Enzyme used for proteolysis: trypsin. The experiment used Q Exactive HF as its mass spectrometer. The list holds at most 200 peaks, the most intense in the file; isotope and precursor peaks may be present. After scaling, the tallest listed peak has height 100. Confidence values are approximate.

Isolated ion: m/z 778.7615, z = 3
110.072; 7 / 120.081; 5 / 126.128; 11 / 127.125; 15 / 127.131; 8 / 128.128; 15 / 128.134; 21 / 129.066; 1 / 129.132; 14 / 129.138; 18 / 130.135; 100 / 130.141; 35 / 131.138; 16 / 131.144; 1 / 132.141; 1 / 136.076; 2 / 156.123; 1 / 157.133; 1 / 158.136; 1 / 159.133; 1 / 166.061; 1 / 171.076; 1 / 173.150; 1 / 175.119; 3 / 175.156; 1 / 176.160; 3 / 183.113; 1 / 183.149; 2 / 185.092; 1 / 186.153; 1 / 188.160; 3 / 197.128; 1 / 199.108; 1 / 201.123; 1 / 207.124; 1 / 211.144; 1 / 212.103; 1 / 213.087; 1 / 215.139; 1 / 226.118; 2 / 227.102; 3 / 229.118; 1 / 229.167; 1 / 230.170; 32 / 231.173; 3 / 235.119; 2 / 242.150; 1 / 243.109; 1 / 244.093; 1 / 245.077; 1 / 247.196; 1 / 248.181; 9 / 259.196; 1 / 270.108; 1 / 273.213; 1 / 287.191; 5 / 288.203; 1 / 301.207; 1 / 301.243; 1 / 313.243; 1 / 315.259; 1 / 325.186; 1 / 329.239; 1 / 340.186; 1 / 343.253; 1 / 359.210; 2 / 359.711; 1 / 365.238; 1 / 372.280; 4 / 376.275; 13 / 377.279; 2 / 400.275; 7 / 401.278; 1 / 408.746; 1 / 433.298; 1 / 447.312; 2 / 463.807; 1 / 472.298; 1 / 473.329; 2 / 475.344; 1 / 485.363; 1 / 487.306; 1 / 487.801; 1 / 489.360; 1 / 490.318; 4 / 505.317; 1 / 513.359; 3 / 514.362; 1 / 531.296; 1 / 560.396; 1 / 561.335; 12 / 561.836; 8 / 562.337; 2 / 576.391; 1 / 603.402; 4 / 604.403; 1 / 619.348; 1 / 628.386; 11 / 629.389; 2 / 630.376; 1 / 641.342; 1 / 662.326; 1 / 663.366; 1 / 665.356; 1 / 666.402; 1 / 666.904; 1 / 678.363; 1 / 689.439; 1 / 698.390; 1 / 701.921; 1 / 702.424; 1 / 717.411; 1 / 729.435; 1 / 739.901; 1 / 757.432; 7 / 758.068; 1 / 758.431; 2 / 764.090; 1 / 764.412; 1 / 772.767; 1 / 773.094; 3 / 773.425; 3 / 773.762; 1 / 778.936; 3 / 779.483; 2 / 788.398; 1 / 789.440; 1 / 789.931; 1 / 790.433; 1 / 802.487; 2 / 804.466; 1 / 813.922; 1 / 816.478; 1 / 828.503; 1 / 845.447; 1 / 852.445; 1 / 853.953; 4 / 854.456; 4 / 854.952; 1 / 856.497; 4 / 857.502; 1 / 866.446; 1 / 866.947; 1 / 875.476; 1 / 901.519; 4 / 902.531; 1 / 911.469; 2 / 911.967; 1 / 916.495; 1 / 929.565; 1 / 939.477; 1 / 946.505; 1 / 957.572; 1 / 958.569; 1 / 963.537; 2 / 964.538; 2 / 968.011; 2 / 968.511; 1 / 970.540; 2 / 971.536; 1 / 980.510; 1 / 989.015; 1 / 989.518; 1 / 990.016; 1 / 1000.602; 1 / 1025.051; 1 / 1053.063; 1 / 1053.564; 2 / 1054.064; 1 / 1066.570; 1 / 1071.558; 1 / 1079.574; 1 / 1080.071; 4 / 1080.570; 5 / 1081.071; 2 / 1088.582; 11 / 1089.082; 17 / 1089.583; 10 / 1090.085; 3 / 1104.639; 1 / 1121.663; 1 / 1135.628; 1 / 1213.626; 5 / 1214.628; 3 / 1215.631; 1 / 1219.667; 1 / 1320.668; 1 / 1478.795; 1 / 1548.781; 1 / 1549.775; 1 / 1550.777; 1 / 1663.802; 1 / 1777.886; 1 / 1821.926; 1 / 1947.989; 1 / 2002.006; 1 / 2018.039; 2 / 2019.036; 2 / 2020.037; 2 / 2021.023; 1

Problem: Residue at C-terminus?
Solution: Lysine (K)

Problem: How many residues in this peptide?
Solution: It contains 16 residues.

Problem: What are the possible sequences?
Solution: (tmt)-GLIDEVNQDFTNRINK(tmt) (99%)

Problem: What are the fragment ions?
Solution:
mz,ion
120.081,imm(F)
126.128,reporter ion
127.125,reporter ion
127.131,reporter ion
128.128,reporter ion
128.134,reporter ion
129.132,reporter ion
129.138,reporter ion
130.135,reporter ion
130.141,reporter ion
131.138,reporter ion
131.144,reporter ion
132.141,reporter ion+i
201.123,int ID-CO
229.118,int ID
230.170,intact tag
231.173,intact tag+i
243.109,int NQ
244.093,int QD
245.077,int DE
259.196,a1
287.191,b1
372.280,a2
376.275,y1
377.279,y1+i
400.275,b2
401.278,b2+i
485.363,a3
487.801,y6^2
490.318,y2
513.359,b3
514.362,b3+i
561.335,y7^2
561.836,y7^2+i
562.337,y7^2+2i
603.402,y3
604.403,y3+i
628.386,b4
629.389,b4+i
729.435,a5
739.901,y10^2
757.432,b5
758.431,b5+i
772.767,precursor-H2O^3
773.094,precursor-NH3^3
773.425,precursor-NH3^3+i
773.762,precursor-NH3^3+2i
789.440,y11^2
828.503,a6
845.447,y12-NH3^2
853.953,y12^2
854.456,y12^2+i
854.952,y12^2+2i
856.497,b6
857.502,b6+i
866.446,b13^2
866.947,b13^2+i
911.469,y13^2
911.967,y13^2+i
957.572,y6-NH3
958.569,y6-NH3+i
968.011,y14^2
968.511,y14^2+i
970.540,b7
971.536,b7+i
1104.639,y7-NH3
1121.663,y7
1213.626,b9
1214.628,b9+i
1215.631,b9+2i
1219.667,y8-NH3
1478.795,y10
1821.926,y13

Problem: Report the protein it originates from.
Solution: Fibrinogen alpha chain (FGA, A0A3Q2HTG2), residues 69 to 84.

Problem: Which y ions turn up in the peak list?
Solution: y1, y2, y3, y6, y7, y10, y11, y12, y13 and y14.

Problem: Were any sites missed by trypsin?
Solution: The number of missed sites is 1: after R13.

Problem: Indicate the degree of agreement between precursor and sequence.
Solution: Expected m/z 778.7654; deviation -5.1 ppm.